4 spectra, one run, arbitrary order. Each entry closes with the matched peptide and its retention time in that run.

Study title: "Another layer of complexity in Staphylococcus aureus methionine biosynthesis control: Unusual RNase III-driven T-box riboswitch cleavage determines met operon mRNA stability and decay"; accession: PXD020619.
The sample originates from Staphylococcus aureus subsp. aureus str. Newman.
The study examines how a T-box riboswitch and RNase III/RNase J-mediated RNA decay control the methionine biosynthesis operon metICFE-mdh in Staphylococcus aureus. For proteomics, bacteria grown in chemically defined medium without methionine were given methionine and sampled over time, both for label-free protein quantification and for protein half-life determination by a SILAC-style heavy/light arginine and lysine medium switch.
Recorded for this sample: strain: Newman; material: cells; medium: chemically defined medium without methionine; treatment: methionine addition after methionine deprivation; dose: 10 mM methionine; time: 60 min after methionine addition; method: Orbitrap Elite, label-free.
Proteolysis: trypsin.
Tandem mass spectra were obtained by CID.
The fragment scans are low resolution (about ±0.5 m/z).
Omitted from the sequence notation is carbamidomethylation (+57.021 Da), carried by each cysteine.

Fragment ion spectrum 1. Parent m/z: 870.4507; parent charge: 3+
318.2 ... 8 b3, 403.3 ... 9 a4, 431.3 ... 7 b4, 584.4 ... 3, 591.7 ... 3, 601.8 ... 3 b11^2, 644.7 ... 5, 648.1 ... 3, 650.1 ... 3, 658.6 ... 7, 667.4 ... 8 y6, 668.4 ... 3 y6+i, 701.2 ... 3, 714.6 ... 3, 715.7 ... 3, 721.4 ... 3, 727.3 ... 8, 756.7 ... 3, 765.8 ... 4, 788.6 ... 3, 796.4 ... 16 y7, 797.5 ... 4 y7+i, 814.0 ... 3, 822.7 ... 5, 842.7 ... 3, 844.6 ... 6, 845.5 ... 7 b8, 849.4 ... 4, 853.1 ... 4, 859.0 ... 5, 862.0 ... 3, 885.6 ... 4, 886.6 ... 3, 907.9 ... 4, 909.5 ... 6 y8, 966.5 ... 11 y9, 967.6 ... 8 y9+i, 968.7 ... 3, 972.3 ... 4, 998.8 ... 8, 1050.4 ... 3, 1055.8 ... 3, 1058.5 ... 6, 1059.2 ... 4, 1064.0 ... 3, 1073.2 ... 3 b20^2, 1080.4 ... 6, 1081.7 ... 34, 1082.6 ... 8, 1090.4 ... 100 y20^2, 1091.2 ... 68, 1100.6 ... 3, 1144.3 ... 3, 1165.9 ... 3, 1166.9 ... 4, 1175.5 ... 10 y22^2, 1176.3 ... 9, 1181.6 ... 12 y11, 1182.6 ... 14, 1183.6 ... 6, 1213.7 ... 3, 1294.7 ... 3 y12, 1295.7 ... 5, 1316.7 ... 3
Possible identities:
- LFGIPM[+15.9949]GIKDNIITNGLETTCASK, very high, 99%
Eluted at 114.3 min

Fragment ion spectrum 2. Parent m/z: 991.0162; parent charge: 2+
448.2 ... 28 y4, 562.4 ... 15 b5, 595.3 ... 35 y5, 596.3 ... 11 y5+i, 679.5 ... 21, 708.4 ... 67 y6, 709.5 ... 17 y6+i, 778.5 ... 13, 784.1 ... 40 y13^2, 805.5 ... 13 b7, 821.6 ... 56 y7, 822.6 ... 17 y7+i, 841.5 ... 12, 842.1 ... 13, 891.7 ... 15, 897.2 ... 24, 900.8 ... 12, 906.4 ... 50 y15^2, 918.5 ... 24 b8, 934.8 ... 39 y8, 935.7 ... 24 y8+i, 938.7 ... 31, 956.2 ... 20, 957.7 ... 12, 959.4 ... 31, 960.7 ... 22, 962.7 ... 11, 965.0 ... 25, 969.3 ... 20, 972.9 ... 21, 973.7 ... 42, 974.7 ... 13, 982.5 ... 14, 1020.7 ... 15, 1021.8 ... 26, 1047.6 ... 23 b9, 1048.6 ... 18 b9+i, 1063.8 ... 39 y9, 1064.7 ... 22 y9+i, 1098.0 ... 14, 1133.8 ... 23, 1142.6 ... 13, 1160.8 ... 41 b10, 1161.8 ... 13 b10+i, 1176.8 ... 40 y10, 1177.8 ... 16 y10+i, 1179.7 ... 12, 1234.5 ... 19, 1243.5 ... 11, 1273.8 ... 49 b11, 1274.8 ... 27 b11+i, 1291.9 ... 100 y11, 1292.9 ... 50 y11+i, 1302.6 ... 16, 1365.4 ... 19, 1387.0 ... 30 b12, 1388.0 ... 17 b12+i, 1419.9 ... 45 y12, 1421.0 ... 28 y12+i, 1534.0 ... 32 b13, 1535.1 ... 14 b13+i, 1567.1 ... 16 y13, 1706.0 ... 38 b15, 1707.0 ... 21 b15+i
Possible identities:
- AVEDFKDLEIILFGDEK, very high, 99%
Eluted at 144.4 min

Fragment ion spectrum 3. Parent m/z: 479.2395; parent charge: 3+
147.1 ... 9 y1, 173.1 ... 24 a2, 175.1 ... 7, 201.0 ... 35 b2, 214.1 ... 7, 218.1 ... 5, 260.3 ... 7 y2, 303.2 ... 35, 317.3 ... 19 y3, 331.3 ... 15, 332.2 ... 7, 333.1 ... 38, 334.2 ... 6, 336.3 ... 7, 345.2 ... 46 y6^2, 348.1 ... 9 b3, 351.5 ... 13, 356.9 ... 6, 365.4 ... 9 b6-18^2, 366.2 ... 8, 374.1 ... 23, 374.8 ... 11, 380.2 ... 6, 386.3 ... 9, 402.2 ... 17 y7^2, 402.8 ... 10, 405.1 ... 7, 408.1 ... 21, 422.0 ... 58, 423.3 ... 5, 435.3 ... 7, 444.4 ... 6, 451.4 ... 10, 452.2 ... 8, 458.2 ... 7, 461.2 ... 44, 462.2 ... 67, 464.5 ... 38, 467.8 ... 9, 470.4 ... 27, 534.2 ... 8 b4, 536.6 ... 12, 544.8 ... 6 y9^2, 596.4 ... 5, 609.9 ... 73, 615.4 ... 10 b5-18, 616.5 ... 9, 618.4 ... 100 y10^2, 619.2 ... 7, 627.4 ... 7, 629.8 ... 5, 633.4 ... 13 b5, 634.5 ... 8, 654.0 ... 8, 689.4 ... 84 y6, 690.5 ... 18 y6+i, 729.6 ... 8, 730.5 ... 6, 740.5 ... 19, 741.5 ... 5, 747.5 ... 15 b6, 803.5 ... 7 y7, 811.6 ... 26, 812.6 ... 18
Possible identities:
- SLFWVNPDCGLK, very high, 99%
Eluted at 103.0 min

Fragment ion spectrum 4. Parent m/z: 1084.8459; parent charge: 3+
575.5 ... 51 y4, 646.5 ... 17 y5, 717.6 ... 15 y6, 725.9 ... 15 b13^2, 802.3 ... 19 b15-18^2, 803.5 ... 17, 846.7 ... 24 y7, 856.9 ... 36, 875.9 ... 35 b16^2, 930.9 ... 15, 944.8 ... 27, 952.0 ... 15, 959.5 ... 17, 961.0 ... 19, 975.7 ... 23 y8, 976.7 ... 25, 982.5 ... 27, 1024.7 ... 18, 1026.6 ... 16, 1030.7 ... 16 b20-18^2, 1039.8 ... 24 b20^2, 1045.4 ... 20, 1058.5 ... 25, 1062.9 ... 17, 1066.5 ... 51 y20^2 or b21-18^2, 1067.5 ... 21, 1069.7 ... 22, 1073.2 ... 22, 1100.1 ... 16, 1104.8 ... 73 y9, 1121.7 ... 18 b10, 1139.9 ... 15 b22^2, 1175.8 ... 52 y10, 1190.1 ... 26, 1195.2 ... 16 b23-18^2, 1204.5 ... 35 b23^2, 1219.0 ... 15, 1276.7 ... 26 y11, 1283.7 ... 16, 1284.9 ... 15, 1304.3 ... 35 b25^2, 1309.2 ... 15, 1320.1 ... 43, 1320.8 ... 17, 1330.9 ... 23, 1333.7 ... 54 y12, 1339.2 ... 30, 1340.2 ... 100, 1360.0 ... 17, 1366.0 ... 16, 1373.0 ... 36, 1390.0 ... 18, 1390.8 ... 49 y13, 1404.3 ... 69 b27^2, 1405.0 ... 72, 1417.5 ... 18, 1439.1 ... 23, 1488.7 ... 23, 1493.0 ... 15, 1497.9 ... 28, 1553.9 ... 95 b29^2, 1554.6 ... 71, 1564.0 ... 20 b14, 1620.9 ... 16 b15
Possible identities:
- AFNEDDETKAVVMIGEIGGTAEEEAAEWIK, very high, 99%
Eluted at 149.3 min